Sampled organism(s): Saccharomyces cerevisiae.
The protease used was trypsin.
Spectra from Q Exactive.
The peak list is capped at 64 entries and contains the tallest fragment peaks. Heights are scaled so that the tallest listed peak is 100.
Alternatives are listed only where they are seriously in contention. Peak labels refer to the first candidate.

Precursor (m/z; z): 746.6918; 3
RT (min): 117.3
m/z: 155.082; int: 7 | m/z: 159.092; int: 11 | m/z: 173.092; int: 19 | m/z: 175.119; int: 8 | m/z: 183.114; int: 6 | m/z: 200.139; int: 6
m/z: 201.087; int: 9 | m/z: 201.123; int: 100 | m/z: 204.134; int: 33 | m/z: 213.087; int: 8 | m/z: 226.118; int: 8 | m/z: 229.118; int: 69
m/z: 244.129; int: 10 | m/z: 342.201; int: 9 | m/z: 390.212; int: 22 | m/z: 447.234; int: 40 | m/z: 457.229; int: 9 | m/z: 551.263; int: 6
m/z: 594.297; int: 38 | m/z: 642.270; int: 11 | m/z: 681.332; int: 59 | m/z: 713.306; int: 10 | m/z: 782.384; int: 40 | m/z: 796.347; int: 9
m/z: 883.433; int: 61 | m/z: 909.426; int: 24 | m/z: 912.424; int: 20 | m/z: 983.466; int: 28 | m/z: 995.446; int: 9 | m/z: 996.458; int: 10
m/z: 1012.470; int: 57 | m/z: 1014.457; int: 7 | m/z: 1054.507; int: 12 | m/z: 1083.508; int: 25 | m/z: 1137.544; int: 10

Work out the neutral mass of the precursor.
2237.054 Da; that is (m/z − 1.00728) times 3.

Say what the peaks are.
155.082 [int. AT-H2O] | 159.092 [imm(W)] | 173.092 [int. AT] | 201.087 [int. AE] | 201.123 [a2] | 204.134 [y2] | 213.087 [int. PD] | 229.118 [b2] | 244.129 [int. DK] | 342.201 [b3] | 390.212 [y3] | 447.234 [y4] | 457.229 [b4] | 594.297 [y5] | 681.332 [y6] | 782.384 [y7] | 883.433 [y8] | 912.424 [b8] | 983.466 [b9] | 995.446 [y9-NH3] | 996.458 [y19-H2O(2+)] | 1012.470 [y9] | 1054.507 [b10] | 1083.508 [y10] | 1137.544 [b11-H2O]

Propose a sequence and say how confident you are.
DLIDKPDDAATAETTSFGWGK [99%]